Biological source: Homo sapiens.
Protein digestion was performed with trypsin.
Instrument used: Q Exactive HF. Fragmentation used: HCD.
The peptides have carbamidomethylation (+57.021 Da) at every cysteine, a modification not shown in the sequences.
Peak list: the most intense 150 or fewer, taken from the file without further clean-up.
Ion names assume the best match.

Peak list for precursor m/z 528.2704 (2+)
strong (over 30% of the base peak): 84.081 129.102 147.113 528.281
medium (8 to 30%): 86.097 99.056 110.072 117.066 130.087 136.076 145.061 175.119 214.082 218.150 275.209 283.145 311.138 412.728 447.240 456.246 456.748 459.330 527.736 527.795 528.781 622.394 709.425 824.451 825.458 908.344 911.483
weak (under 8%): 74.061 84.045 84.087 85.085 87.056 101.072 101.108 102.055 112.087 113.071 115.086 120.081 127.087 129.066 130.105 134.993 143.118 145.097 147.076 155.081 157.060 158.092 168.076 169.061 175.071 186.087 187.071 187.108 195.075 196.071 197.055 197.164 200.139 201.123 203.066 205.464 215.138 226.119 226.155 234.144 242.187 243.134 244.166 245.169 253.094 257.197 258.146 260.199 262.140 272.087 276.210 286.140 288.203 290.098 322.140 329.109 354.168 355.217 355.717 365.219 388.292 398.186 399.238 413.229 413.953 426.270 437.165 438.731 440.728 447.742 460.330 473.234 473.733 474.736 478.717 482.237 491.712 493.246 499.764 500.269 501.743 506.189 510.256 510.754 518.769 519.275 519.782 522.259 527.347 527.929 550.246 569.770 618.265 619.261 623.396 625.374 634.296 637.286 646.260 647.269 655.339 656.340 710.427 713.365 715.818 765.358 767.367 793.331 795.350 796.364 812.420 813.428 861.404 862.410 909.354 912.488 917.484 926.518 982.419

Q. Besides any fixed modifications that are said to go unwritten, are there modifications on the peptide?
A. Yes, the peptide bears deamidation on N4.

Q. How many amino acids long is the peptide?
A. Number of residues: 10.

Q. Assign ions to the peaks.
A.
| m/z | ion |
|---|---|
| 84.081 | immonium K-NH3 |
| 85.085 | immonium K-NH3 isotope |
| 86.097 | immonium L/I |
| 101.108 | immonium K |
| 117.066 | a2 |
| 129.102 | y1-H2O |
| 130.087 | y1-NH3 |
| 130.105 | y1-H2O isotope |
| 136.076 | immonium Y |
| 145.061 | b2 |
| 147.113 | y1 |
| 214.082 | b3-H2O |
| 257.197 | y2-H2O |
| 272.087 | internal SSN(deam)-H2O |
| 275.209 | y2 |
| 276.210 | y2 isotope |
| 290.098 | internal SSN(deam) |
| 322.140 | internal SYA |
| 329.109 | b4-H2O |
| 355.217 | y6++ |
| 355.717 | y6++ isotope |
| 388.292 | y3 |
| 412.728 | y7++ |
| 413.229 | y7++ isotope |
| 437.165 | internal N(deam)SYA |
| 447.240 | y8-H2O++ |
| 447.742 | y8-H2O++ isotope |
| 456.246 | y8++ |
| 456.748 | y8++ isotope |
| 459.330 | y4 |
| 460.330 | y4 isotope |
| 499.764 | y9++ |
| 500.269 | y9++ isotope |
| 622.394 | y5 |
| 623.396 | y5 isotope |
| 709.425 | y6 |
| 710.427 | y6 isotope |
| 824.451 | y7 |
| 825.458 | y7 isotope |
| 911.483 | y8 |
| 912.488 | y8 isotope |

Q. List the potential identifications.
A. GSSN(deam)SYAIKK
Certainty: 99%

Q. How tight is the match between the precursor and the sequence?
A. The expected m/z is 528.2720, making the error -3.1 ppm.

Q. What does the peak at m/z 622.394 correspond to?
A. You are looking at y5 at m/z 622.394, which corresponds to the last 5 residues (YAIKK), charge 1+.

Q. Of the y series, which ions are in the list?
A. y1, y2, y3, y4, y5, y6, y7, y8 and y9.